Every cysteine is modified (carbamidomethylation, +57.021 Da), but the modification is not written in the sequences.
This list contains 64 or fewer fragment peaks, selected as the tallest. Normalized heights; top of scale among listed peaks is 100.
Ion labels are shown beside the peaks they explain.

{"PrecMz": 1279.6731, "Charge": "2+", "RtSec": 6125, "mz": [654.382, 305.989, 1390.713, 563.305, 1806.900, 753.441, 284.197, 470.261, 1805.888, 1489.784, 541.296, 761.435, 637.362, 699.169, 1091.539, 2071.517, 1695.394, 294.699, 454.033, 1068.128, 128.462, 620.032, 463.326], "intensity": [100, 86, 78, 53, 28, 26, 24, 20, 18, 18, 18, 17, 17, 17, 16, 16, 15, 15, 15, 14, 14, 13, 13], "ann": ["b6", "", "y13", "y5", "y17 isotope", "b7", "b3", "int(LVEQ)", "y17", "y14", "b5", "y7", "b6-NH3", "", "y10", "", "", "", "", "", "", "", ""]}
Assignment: ALVEQLVGQMVGELDTNVVSETVK
Reliability: 90%
Modifications: none
Elemental formula: C110H188N28O39S
Monoisotopic mass: 2557.3309 Da
Intensity explained: 66%
Protein match: Ethanolamine ammonia-lyase small subunit (eutC, Q187M6)
Organism: Clostridioides difficile
Precursor neutral mass: 2557.332 Da
Order taken from the database: A1-V3, E4-Q5, G8-M10, G12-L14, D15-N17, S20-K24

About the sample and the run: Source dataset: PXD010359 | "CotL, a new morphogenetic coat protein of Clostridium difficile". The sample originates from Clostridioides difficile 630. Sample conditions: strain: 630; material: spores; extract: total spore proteins, urea 8 M. The digest was prepared with trypsin. Tandem mass spectra were obtained on Q Exactive HF by means of HCD fragmentation.